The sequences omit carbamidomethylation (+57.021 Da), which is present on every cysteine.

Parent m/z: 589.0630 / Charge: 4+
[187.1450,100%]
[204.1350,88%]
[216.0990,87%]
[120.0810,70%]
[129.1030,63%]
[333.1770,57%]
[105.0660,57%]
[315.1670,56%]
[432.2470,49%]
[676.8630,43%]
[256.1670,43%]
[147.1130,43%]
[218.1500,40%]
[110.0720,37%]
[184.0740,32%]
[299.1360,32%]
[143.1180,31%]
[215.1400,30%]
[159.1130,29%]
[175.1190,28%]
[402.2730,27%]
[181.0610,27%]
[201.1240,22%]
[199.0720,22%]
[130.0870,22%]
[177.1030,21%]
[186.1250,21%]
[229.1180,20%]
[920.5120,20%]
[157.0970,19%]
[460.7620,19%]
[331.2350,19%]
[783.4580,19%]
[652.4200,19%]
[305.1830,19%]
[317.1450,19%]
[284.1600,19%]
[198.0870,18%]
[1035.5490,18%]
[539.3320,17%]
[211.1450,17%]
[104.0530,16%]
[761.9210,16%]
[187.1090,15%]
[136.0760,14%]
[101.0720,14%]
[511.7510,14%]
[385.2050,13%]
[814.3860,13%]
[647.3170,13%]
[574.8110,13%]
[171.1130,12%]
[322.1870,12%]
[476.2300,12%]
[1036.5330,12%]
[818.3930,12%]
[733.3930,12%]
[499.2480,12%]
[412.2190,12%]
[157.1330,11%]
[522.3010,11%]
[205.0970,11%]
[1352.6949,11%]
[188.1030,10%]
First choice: SQTISVNTGIGFLDHMLHALAK (0.99)
Modified residues: none | Elemental formula: C104H169N29O31S | Precursor error: -1.3 ppm | Share of listed intensity explained: 69% | Protein match: Imidazoleglycerol-phosphate dehydratase (65E11.030, Q9HEG3) | Protein positions: 56-77 | Order taken from the database: S1-Q2, I4-T8, G11-F12
Fragment assignments: imm(Q) 101.0720, imm(M) 104.0530, imm(H) 110.0720, imm(F) 120.0810, y1-H2O 129.1030, y1-NH3 130.0870, int(GI-CO) 143.1180, y1 147.1130, int(SV-CO) 159.1130, int(GI) 171.1130, int(GF-CO) 177.1030, int(SV) 187.1090, int(TI-CO) 187.1450, a2 188.1030, b2-H2O 198.0870, b2-NH3 199.0720, y2-NH3 201.1240, int(GF) 205.0970, int(TI) 215.1400, b2 216.0990, y2 218.1500, int(LD) 229.1180, int(ALA) 256.1670, b3-H2O 299.1360, int(VNT) 315.1670, b3 317.1450, int(LHA) 322.1870, y3 331.2350, y4 402.2730, b4-H2O 412.2190, y8 2+ 460.7620, b5-H2O 499.2480, y5-NH3 522.3010, y5 539.3320, y10 2+ 574.8110, y6 652.4200, y12 2+ 676.8630, y13 2+ 733.3930, y14 2+ 761.9210, y7 783.4580, b8-NH3 814.3860, y8 920.5120, y9 1035.5490, y12 1352.6949

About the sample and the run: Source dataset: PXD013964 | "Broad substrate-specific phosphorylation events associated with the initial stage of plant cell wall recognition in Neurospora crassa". The sample comes from Neurospora crassa. Sample details: strain: FGSC 2489; genotype: wild type; medium: Vogel's salts, pre-grown on 2% sucrose; treatment: cellobiose; dose: 0.5%; time: 2 minute. Digested with trypsin. Source instrument: Q Exactive.